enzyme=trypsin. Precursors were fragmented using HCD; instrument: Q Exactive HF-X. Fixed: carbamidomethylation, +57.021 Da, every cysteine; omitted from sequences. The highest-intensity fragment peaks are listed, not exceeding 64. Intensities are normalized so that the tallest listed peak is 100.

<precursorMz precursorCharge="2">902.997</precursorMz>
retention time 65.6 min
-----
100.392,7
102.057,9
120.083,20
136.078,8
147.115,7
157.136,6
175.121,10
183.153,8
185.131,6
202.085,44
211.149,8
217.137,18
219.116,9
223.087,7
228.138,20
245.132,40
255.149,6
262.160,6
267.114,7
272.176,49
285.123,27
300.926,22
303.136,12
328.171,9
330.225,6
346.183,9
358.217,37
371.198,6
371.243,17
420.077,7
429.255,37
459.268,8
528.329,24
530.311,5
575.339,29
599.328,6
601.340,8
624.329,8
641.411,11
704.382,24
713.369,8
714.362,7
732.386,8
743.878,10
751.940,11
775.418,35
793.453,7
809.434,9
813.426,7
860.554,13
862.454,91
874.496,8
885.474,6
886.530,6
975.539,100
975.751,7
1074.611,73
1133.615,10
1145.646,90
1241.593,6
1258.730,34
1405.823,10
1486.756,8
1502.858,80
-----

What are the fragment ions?
175.121,y1 +R
272.176,y2 +P
371.243,y3 +V
575.339,y5 +GF
704.382,y6 +E
775.418,y7 +A
862.454,y8 +S
975.539,y9 +L
1074.611,y10 +V
1145.646,y11 +A
1258.730,y12 +L
1502.858,y14 +PF
751.940,y14++
202.085,b2 +NS
303.136,b3 +T
255.149,y2-NH3
793.453,y15-H2O++
285.123,b3-H2O
713.369,b7-H2O
714.362,b7-NH3
813.426,b8-NH3
157.136,internal LA-CO
185.131,internal LA
217.137,internal PF-CO
245.132,internal PF
328.171,internal TPF-H2O
346.183,internal TPF
358.217,internal PFL
429.255,internal PFLA
459.268,internal TPFL
528.329,internal PFLAV
641.411,internal PFLAVL
102.057,E immonium
120.083,F immonium

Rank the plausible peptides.
#1 NSTPFLAVLSAEGFVPR (confidence 0.99)